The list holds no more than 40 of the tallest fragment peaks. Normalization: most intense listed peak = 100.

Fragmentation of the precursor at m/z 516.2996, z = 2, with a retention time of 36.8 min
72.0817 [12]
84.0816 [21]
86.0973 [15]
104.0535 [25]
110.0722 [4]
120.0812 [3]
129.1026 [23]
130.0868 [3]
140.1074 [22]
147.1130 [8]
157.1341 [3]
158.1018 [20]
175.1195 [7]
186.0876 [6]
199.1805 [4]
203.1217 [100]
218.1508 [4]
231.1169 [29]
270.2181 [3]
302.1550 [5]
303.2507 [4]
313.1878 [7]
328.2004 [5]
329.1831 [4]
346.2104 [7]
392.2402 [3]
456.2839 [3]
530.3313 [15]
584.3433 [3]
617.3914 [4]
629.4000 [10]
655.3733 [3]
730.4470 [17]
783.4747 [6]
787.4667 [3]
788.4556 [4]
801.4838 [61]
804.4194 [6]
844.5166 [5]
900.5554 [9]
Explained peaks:
mz,ion
147.1130,y1+ +K
218.1508,y2+ +A
346.2104,y3+ +Q
530.3313,y4+ +K(prop)
629.4000,y5+ +V
730.4470,y6+ +T
801.4838,y7+ +A
900.5554,y8+ +V
231.1169,b2+ +MV
302.1550,b3+ +A
129.1026,y1-H2O+
130.0868,y1-NH3+
328.2004,y3-H2O+
329.1831,y3-NH3+
783.4747,y7-H2O+
392.2402,y7-H2O++
203.1217,a2+
313.1878,int K(prop)Q
456.2839,int ATVK(prop)
72.0817,V immonium
84.0816,K-NH3 immonium
104.0535,M immonium
Call: MVATVK(prop)QAK (strong, 90%)
Modifications: propionylation on K6; Calculated mass: 1030.5845 Da; Error: +0.1 ppm; Bond coverage: 8 of 8; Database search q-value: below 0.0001; Taxon: Homo sapiens; Observed mass: 1030.585 Da; Order not fixed by the main ion series: none

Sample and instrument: Sampled organism(s): Homo sapiens. Sample details: strain: U2OS; material: cells (histone gel bands from total extract). Proteins were subjected to digestion with trypsin. The instrument in this experiment was Q Exactive HF; ions were fragmented by HCD.